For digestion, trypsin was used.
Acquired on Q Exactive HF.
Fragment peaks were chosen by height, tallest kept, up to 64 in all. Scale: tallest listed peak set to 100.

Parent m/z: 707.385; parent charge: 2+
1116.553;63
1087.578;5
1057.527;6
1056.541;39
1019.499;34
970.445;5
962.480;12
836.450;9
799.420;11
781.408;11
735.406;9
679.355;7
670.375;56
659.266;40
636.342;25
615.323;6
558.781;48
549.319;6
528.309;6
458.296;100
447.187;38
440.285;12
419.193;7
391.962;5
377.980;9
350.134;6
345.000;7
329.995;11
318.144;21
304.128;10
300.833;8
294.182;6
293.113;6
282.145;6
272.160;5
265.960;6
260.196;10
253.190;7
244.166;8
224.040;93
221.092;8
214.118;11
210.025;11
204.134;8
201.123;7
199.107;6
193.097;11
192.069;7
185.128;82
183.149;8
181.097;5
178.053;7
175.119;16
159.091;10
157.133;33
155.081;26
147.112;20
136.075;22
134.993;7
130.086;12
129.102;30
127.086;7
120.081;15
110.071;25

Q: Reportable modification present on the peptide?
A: Negative.

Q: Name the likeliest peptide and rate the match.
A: IALPGYEPDPTIK [secure]

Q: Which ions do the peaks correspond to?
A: {"y1": 147.112, "y2": 260.196, "y4": 458.296, "y6": 670.375, "y7": 799.420, "y8": 962.480, "y9": 1019.499, "y10": 1116.553, "y10^2+": 558.781, "y11^2+": 615.323, "b2": 185.128, "y1-18": 129.102, "y1-17": 130.086, "y4-18": 440.285, "y7-18": 781.408, "a2": 157.133, "internal PG-28": 127.086, "internal PG": 155.081, "internal PT-18": 181.097, "internal GY-28": 193.097, "internal PT": 199.107, "internal GY": 221.092, "internal YE": 293.113, "internal PGY": 318.144, "internal GYE": 350.134, "internal PGYE": 447.187, "internal PGYEPD": 659.266, "immonium Y": 136.075}

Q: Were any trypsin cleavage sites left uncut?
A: None present.

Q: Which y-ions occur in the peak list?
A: y1, y2, y4, y6, y7, y8, y9, y10 and y11.